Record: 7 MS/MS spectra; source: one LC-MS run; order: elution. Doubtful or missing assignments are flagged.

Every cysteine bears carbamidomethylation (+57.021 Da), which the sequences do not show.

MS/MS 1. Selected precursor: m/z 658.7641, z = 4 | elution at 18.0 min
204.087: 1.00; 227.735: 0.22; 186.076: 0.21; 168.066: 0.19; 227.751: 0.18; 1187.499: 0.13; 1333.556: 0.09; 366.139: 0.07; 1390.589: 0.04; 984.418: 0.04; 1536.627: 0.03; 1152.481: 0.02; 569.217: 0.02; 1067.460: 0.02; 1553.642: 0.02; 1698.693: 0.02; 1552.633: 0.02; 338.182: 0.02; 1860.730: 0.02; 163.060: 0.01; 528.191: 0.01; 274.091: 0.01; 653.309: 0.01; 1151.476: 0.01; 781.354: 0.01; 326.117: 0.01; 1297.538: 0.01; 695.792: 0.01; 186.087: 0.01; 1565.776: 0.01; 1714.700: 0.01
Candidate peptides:
* N[Glycan:HexNAc5Hex3Fuc1]ASNMEYR | very likely
Modified residues: an N-glycan of composition HexNAc5Hex3Fuc1 on N1 | Chemical formula: C103H166N18O59S | Calculated monoisotopic mass: 2631.0263 Da | Mass error: +0.4 ppm | Precursor neutral mass: 2631.027 Da
What each peak is: 168.066 is HexNAc-2H2O oxonium, 186.076 is HexNAc-H2O oxonium, 186.087 is b2, 204.087 is HexNAc oxonium, 338.182 is y2, 366.139 is HexHexNAc oxonium, 528.191 is Hex2HexNAc oxonium, 695.792 is Y2++, 984.418 is Y0, 1187.499 is Y1, 1333.556 is Y1+Fuc, 1390.589 is Y2, 1536.627 is Y2+Fuc, 1552.633 is Y3, 1553.642 is Y3 isotope, 1714.700 is Y4

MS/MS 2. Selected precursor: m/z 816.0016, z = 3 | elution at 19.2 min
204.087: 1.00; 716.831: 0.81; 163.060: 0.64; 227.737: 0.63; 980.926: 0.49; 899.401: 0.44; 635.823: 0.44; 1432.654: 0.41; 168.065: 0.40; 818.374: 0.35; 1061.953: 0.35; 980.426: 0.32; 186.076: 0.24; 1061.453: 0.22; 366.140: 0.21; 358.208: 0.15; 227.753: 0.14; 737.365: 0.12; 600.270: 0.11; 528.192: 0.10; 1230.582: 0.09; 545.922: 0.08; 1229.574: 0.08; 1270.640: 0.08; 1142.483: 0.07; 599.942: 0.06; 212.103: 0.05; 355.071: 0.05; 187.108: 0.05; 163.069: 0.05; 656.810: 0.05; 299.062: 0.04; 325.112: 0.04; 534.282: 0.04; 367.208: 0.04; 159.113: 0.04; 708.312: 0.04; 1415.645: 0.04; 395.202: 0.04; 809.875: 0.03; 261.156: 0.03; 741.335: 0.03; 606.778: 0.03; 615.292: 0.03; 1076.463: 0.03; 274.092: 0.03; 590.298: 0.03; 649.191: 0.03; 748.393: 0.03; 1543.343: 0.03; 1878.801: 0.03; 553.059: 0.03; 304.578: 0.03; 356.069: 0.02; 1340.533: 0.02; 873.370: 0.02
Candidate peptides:
* SVAHN[Glycan:HexNAc2Hex5]MTMPNK | very likely
Modified residues: an N-glycan of composition HexNAc2Hex5 on N5 | Chemical formula: C96H160N18O51S2 | Calculated monoisotopic mass: 2444.9921 Da | Mass error: -3.7 ppm | Precursor neutral mass: 2444.983 Da
What each peak is: 159.113 is a2, 168.065 is HexNAc-2H2O oxonium, 186.076 is HexNAc-H2O oxonium, 187.108 is b2, 204.087 is HexNAc oxonium, 212.103 is int PN, 261.156 is y2, 358.208 is y3, 366.140 is HexHexNAc oxonium, 367.208 is a4, 395.202 is b4, 528.192 is Hex2HexNAc oxonium, 545.922 is Y2+++, 590.298 is y5, 615.292 is Y0++, 716.831 is Y1++, 741.335 is b7, 818.374 is Y2++, 899.401 is Y3++, 980.426 is Y4++, 980.926 is Y4++ isotope, 1061.453 is Y5++, 1061.953 is Y5++ isotope, 1229.574 is Y0, 1230.582 is Y0 isotope, 1432.654 is Y1

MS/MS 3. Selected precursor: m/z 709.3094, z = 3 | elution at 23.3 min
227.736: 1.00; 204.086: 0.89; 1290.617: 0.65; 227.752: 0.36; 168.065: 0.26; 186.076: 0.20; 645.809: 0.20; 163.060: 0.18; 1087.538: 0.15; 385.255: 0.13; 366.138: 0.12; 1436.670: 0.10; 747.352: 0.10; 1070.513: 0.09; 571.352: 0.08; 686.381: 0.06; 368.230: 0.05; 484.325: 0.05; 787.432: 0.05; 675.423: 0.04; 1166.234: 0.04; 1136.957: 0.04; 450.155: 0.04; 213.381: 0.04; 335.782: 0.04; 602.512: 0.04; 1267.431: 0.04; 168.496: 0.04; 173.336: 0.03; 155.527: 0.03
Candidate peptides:
* DN[Glycan:HexNAc2Hex3Fuc1]ATDSVPLR | very likely
Modified residues: an N-glycan of composition HexNAc2Hex3Fuc1 on N2 | Chemical formula: C84H140N16O47 | Calculated monoisotopic mass: 2124.9057 Da | Mass error: +0.3 ppm | Precursor neutral mass: 2124.906 Da
What each peak is: 168.065 is HexNAc-2H2O oxonium, 186.076 is HexNAc-H2O oxonium, 204.086 is HexNAc oxonium, 366.138 is HexHexNAc oxonium, 368.230 is y3-NH3, 385.255 is y3, 484.325 is y4, 571.352 is y5, 645.809 is Y1++, 686.381 is y6, 747.352 is Y2++, 787.432 is y7, 1087.538 is Y0, 1290.617 is Y1, 1436.670 is Y1+Fuc

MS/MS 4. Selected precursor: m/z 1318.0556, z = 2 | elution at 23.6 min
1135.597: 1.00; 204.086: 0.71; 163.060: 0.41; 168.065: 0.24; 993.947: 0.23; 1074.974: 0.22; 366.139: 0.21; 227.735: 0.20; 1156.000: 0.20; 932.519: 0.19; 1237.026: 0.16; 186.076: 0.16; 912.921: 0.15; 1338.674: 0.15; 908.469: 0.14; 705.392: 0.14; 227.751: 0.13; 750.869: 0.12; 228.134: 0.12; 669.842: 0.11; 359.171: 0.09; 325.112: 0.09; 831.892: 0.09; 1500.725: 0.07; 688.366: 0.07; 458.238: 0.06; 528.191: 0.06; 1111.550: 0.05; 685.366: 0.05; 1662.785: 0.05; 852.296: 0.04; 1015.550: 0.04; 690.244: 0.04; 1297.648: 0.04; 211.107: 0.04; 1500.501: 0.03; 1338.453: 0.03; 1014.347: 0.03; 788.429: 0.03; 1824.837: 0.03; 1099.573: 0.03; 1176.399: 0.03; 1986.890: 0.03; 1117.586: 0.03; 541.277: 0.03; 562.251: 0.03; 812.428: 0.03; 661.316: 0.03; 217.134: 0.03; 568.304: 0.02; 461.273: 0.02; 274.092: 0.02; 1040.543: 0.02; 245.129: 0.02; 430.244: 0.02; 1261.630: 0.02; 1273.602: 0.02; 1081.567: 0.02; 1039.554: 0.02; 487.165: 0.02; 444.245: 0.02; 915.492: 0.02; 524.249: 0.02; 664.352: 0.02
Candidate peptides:
* VQPFNVTK carrying about 1703 Da of N-glycan of unsettled composition | very likely
Precursor neutral mass: 2634.097 Da
What each peak is: 168.065 is HexNAc-2H2O oxonium, 186.076 is HexNAc-H2O oxonium, 204.086 is HexNAc oxonium, 211.107 is b2-NH3, 217.134 is int PF-CO, 228.134 is b2, 245.129 is int PF, 359.171 is int PFN, 366.139 is HexHexNAc oxonium, 444.245 is y4-NH3, 458.238 is int PFNV, 461.273 is y4, 528.191 is Hex2HexNAc oxonium, 568.304 is Y1++, 669.842 is Y2++, 685.366 is b6, 688.366 is y6-NH3, 705.392 is y6, 750.869 is Y3++, 831.892 is Y4++, 912.921 is Y5++, 932.519 is Y0, 1135.597 is Y1, 1338.674 is Y2, 1500.725 is Y3, 1662.785 is Y4, 1824.837 is Y5

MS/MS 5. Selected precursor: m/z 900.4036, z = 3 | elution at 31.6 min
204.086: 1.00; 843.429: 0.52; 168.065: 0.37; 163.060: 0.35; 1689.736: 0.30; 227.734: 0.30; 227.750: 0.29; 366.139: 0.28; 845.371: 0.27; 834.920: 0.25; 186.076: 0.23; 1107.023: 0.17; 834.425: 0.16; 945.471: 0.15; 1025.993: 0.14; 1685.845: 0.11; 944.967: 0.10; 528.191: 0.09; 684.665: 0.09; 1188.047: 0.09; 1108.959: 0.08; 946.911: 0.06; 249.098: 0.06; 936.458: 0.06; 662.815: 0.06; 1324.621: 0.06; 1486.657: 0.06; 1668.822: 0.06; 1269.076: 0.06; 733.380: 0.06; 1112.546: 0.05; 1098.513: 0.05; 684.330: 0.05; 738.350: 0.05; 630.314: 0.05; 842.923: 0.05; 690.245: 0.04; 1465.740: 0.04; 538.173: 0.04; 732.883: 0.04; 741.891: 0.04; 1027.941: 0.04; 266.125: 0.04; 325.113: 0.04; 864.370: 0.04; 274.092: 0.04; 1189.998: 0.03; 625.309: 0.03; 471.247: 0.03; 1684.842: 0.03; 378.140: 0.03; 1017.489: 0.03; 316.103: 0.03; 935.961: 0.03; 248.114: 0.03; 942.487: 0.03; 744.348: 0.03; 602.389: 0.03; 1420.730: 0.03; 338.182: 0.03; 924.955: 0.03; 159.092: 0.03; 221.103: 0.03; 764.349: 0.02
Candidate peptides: none found
Precursor neutral mass: 2698.189 Da

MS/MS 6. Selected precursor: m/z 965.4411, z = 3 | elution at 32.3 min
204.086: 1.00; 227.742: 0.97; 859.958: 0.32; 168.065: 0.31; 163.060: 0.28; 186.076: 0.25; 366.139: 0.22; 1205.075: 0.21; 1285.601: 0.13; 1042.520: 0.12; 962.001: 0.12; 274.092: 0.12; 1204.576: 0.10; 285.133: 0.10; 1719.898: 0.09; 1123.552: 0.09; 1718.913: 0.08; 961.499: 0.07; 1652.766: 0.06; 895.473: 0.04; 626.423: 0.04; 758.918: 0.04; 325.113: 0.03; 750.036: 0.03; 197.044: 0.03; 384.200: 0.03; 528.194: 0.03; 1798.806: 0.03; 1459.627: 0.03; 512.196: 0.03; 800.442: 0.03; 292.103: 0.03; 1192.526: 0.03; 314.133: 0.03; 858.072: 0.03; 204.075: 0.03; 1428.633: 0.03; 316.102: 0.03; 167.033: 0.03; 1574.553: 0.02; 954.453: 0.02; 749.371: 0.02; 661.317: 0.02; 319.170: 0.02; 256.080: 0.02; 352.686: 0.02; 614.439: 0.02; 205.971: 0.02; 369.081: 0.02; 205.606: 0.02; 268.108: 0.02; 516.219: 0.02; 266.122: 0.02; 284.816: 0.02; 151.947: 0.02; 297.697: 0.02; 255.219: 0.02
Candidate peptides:
* FHVNYTQPLVAVK plus an N-glycan near 1378 Da; its composition is open | very likely
Precursor neutral mass: 2893.301 Da
What each peak is: 168.065 is HexNAc-2H2O oxonium, 186.076 is HexNAc-H2O oxonium, 204.086 is HexNAc oxonium, 285.133 is b2, 366.139 is HexHexNAc oxonium, 384.200 is b3, 528.194 is Hex2HexNAc oxonium, 626.423 is y6, 661.317 is b5, 749.371 is Y4+++, 859.958 is Y1++, 961.499 is Y2++, 962.001 is Y2++ isotope, 1042.520 is Y3++, 1123.552 is Y4++, 1204.576 is Y5++, 1205.075 is Y5++ isotope, 1718.913 is Y1

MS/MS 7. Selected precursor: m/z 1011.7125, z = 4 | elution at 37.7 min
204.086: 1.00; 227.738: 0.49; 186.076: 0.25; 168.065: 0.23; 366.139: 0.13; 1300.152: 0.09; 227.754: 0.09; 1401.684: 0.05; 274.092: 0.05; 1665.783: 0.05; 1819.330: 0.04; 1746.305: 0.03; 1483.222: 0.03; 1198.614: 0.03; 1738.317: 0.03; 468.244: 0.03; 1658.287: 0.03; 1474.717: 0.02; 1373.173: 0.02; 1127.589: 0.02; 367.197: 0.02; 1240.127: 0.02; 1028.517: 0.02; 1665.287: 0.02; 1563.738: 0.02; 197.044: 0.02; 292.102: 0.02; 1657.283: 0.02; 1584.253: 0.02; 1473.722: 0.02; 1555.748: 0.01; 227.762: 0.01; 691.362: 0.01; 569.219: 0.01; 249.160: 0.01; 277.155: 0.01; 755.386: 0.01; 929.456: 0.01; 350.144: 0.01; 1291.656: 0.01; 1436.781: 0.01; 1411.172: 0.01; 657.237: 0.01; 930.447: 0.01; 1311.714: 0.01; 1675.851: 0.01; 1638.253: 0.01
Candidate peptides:
* YIITWDHVVALSNESTVTGYK carrying about 1648 Da of N-glycan of unsettled composition | very likely
Precursor neutral mass: 4042.821 Da
What each peak is: 168.065 is HexNAc-2H2O oxonium, 186.076 is HexNAc-H2O oxonium, 204.086 is HexNAc oxonium, 249.160 is a2, 277.155 is b2, 366.139 is HexHexNAc oxonium, 367.197 is y3, 468.244 is y4, 755.386 is y7, 929.456 is b7, 1028.517 is b8, 1127.589 is b9, 1198.614 is b10, 1300.152 is Y1++, 1311.714 is b11, 1373.173 is Y1+Fuc++, 1401.684 is Y2++, 1474.717 is Y2+Fuc++, 1563.738 is Y4++

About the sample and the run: Proteins were digested with trypsin. The peptide ions were fragmented by HCD.